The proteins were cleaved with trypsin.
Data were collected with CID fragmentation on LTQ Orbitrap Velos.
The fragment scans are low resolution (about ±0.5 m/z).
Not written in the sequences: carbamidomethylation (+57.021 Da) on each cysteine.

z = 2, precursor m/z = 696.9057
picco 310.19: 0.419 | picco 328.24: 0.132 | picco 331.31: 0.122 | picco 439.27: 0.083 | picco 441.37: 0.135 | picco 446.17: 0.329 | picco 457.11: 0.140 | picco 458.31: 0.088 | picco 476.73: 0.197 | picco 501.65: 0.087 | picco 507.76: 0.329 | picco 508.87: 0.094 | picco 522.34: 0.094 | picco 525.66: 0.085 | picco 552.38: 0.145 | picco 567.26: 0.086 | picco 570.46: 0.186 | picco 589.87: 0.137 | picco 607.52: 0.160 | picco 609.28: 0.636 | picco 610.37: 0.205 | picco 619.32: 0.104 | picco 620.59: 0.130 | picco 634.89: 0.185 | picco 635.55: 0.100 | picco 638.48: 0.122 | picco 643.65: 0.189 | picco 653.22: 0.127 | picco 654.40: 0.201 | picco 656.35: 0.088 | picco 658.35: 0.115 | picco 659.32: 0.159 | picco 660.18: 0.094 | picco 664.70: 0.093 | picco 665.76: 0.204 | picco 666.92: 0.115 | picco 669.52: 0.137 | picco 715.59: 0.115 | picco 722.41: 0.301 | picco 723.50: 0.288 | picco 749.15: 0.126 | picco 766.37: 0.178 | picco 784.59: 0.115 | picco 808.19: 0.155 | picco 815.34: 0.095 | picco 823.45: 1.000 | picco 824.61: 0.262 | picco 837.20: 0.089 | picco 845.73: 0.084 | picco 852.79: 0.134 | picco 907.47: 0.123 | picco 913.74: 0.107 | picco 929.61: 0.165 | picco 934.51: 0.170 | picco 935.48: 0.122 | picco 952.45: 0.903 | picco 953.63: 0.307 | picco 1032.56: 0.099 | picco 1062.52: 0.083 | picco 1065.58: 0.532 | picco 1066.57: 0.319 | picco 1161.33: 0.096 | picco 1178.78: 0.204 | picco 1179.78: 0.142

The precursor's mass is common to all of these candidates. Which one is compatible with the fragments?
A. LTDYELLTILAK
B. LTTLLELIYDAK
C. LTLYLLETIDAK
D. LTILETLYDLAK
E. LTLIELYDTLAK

Candidate D: LTILETLYDLAK. The number of matched b and y ions is 5 for A, 5 for B, 5 for C, 15 for D and 11 for E.

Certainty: 99%
Peak identities:
* 310.19 = b3-H2O
* 328.24 = b3
* 331.31 = y3
* 441.37 = b4
* 446.17 = y4
* 476.73 = y8++
* 552.38 = b5-H2O
* 570.46 = b5
* 589.87 = y10++
* 609.28 = y5
* 610.37 = y5 13C
* 722.41 = y6
* 766.37 = b7-H2O
* 784.59 = b7
* 823.45 = y7
* 824.61 = y7 13C
* 929.61 = b8-H2O
* 934.51 = y8-H2O
* 952.45 = y8
* 953.63 = y8 13C
* 1062.52 = b9
* 1065.58 = y9
* 1066.57 = y9 13C
* 1178.78 = y10
* 1179.78 = y10 13C